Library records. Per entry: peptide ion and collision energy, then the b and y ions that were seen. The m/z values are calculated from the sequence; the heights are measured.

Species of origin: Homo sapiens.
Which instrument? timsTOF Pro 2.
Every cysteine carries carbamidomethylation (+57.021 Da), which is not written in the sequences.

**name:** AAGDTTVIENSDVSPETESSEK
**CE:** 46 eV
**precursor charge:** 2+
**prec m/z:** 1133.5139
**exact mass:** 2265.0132
363.187|606 (y3);
450.219|1000 (y4);
517.225|778 (b6);
579.262|454 (y5);
616.294|616 (b7);
680.310|310 (y6);
729.378|824 (b8);
858.420|384 (b9);
906.405|255 (y8);
993.437|477 (y9);
1059.495|468 (b11);
1092.505|287 (y10);
1207.532|315 (y11);
1273.591|639 (b13);
1537.650|662 (y14)

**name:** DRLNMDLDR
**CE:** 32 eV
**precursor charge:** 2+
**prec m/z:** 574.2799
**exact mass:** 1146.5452
385.219|994 (b3);
403.230|1000 (y3);
499.262|812 (b4);
518.257|1000 (y4);
630.303|487 (b5);
649.297|435 (y5);
745.330|948 (b6);
763.340|344 (y6);
876.424|727 (y7);
973.441|980 (b8)

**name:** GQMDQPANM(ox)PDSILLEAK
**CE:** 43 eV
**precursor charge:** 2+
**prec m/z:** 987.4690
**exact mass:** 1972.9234
460.277|253 (y4);
560.213|1000 (b5);
573.361|517 (y5);
985.556|395 (y9);
989.382|107 (b9);
1132.592|333 (y10);
1414.725|441 (y13)

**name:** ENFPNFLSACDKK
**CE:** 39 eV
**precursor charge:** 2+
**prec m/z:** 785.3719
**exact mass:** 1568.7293
244.093|651 (b2);
275.208|631 (y2);
390.235|617 (y3);
550.265|407 (y4);
621.302|536 (y5);
708.334|1000 (y6);
821.419|507 (y7);
862.409|555 (b7);
949.441|167 (b8);
968.487|316 (y8);
1020.479|631 (b9);
1082.530|517 (y9);
1179.583|550 (y10);
1326.651|220 (y11)

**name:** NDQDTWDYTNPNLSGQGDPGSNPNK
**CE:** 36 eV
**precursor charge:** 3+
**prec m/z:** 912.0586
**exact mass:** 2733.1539
357.182|562 (y7++);
358.136|562 (b3);
358.208|700 (y3);
472.251|442 (y4);
473.163|399 (b4);
535.747|421 (y11++);
574.210|824 (b5);
579.263|485 (y12++);
616.305|262 (y6);
635.805|468 (y13++);
713.358|1000 (y7);
741.353|815 (y15++);
760.290|743 (b6);
798.374|532 (y16++);
828.385|378 (y8);
848.898|356 (y17++);
875.317|253 (b7);
885.406|803 (y9);
930.430|515 (y18++);
1013.465|712 (y10);
1038.380|361 (b8);
1070.486|352 (y11);
1139.428|472 (b9);
1157.518|532 (y12);
1253.471|275 (b10);
1270.602|43 (y13);
1384.645|150 (y14);
1464.566|249 (b12)

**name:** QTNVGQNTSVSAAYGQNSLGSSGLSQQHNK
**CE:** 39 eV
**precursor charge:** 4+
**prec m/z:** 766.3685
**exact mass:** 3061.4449
344.156|435 (b3);
500.246|502 (b5);
628.305|803 (b6);
654.332|653 (y5);
728.861|782 (y14++);
741.364|741 (y6);
742.348|912 (b7);
843.396|378 (b8);
911.469|446 (y8);
930.428|446 (b9);
938.451|617 (y18++);
973.969|720 (y19++);
1017.485|1000 (y20++);
1142.555|373 (y11)

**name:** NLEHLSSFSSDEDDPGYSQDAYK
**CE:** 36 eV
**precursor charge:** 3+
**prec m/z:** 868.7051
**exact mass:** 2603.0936
494.236|341 (b4);
514.738|1000 (y9++);
572.251|706 (y10++);
673.797|308 (b12++);
694.352|441 (b6);
711.331|711 (y6);
788.824|886 (b14++);
837.350|483 (b15++);
865.861|573 (b16++);
874.394|744 (y7);
928.452|848 (b8);
931.416|512 (y8);
999.398|389 (y18++);
1015.484|431 (b9);
1028.468|687 (y9);
1102.516|417 (b10);
1143.495|355 (y10);
1461.613|573 (b13);
1502.592|147 (y13)

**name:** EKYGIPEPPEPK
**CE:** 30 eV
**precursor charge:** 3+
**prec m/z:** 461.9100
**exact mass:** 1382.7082
244.166|713 (y2);
258.145|259 (b2);
284.160|217 (y5++);
296.160|210 (b5++);
373.208|335 (y3);
397.208|168 (y7++);
421.208|124 (b3);
470.261|401 (y4);
478.230|195 (b4);
506.261|219 (b9++);
567.314|1000 (y5);
591.314|152 (b5);
619.309|14 (b11++);
688.366|149 (b6);
696.356|135 (y6);
793.409|155 (y7);
817.409|151 (b7)

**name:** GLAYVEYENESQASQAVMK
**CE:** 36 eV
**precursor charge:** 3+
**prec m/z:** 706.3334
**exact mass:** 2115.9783
242.150|184 (b3);
278.153|217 (y2);
377.222|158 (y3);
405.213|169 (b4);
448.259|493 (y4);
475.242|324 (y9++);
504.282|280 (b5);
576.317|172 (y5);
596.785|295 (y11++);
633.324|226 (b6);
663.349|1000 (y6);
734.387|207 (y7);
742.838|194 (y13++);
796.388|187 (b7);
807.359|140 (y14++);
862.445|111 (y8);
925.430|15 (b8);
938.425|241 (y16++);
949.477|126 (y9);
1039.473|21 (b9);
1078.520|152 (y10);
1192.563|197 (y11);
1255.548|121 (b11);
1321.605|141 (y12);
1383.606|217 (b12)

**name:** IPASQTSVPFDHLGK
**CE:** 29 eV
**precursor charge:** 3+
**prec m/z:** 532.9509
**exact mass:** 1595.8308
282.181|428 (b3);
317.218|431 (y3);
407.216|532 (y7++);
454.277|346 (y4);
456.751|489 (y8++);
569.304|391 (y5);
598.320|298 (b6);
640.817|495 (b12++);
658.336|372 (y12++);
685.352|402 (b7);
693.854|362 (y13++);
716.373|572 (y6);
742.381|348 (y14++);
784.420|186 (b8);
813.425|1000 (y7);
912.494|215 (y8);
999.526|245 (y9);
1100.573|192 (y10)

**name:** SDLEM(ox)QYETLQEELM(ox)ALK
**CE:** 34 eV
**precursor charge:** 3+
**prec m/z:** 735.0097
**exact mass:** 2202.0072
260.197|1000 (y2);
445.193|837 (b4);
478.269|669 (y4);
489.252|1000 (y8++);
545.794|788 (y9++);
591.353|688 (y5);
720.287|719 (b6);
720.396|544 (y6);
849.439|619 (y7);
883.350|606 (b7);
977.497|756 (y8);
1012.393|831 (b8);
1113.440|594 (b9);
1226.525|606 (b10)

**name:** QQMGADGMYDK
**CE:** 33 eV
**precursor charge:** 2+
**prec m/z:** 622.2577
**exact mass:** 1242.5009
425.203|698 (y3);
516.224|515 (b5);
613.265|1000 (y5);
728.292|960 (y6);
799.329|842 (y7);
982.376|287 (b9);
1115.450|356 (y10)

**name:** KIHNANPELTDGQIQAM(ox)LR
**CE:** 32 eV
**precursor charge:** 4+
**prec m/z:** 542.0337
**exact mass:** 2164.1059
288.203|333 (y2);
379.245|203 (b3);
388.214|509 (b7++);
435.238|416 (y3);
452.735|396 (b8++);
493.288|168 (b4);
506.276|1000 (y4);
509.277|580 (b9++);
559.801|342 (b10++);
564.325|360 (b5);
617.315|313 (b11++);
634.334|460 (y5);
645.826|420 (b12++);
678.368|714 (b6);
695.853|203 (y12++);
709.855|373 (b13++);
747.418|458 (y6);
766.397|62 (b14++);
775.421|188 (b7);
875.477|155 (y7);
904.464|178 (b8);
932.498|280 (y8);
1017.548|224 (b9);
1118.595|161 (b10)

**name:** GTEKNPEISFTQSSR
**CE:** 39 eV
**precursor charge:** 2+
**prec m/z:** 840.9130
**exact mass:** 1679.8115
416.214|132 (b4);
530.257|702 (b5);
578.289|563 (y5);
869.436|808 (b8);
925.474|1000 (y8);
1103.537|729 (b10);
1151.569|808 (y10)